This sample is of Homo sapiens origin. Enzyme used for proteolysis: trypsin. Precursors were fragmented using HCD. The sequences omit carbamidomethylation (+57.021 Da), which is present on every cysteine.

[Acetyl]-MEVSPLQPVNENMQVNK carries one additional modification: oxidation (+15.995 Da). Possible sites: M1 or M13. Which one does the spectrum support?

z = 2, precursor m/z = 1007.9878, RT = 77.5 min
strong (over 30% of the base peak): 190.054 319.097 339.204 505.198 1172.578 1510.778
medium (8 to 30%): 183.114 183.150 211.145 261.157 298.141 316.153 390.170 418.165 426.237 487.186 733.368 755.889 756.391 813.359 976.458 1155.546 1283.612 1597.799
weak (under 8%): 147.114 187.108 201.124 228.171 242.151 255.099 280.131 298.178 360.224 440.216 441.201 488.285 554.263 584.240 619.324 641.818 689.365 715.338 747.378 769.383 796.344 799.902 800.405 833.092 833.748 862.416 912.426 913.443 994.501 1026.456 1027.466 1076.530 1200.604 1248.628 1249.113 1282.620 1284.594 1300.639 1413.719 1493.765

What is seen for b1 at 190.054, b4 at 505.198 and y10 at 1172.578 fits M1 and does not fit M13. The location is M1: [Acetyl]-M[Oxidation]EVSPLQPVNENMQVNK.

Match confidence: 99%
Fragment matches:
m/z 147.11: y1
m/z 261.16: y2
m/z 360.22: y3
m/z 488.29: y4
m/z 619.32: y5
m/z 733.37: y6
m/z 862.42: y7
m/z 976.46: y8
m/z 1172.58: y10
m/z 1300.64: y11
m/z 1413.72: y12
m/z 1510.78: y13
m/z 755.89: y13++
m/z 1597.80: y14
m/z 190.05: b1
m/z 319.10: b2
m/z 418.17: b3
m/z 505.20: b4
m/z 715.34: b6
m/z 1282.62: b11
m/z 1155.55: y10-NH3
m/z 1283.61: y11-NH3
m/z 641.82: y11-H2O++
m/z 1493.77: y13-NH3
m/z 747.38: y13-NH3++
m/z 255.10: b2-CH4SO
m/z 441.20: b4-CH4SO
m/z 487.19: b4-H2O
m/z 584.24: b5-H2O
m/z 390.17: a3
m/z 183.15: internal PL-CO
m/z 187.11: internal VS
m/z 211.15: internal PL
m/z 242.15: internal LQ
m/z 298.14: internal EVS-H2O
m/z 298.18: internal SPL
m/z 316.15: internal EVS
m/z 339.20: internal PLQ
m/z 426.24: internal SPLQ
m/z 440.22: internal PVNE
m/z 554.26: internal PVNEN
m/z 756.39: y13++ iso1